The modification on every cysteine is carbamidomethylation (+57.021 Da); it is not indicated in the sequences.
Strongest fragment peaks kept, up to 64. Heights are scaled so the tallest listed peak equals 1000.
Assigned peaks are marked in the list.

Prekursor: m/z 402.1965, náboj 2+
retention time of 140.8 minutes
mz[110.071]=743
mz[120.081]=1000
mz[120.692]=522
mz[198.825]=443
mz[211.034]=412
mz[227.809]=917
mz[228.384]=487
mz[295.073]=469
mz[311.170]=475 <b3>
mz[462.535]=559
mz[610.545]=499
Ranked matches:
* NVPCGTR (prob. 60%)

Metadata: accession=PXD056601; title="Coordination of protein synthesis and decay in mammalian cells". Organism of origin: Mus musculus. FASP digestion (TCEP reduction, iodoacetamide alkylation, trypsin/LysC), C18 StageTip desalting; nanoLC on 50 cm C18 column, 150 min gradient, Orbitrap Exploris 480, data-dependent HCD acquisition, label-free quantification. The proteins had been digested by trypsin. Instrument: Orbitrap Exploris 480; fragmentation: HCD.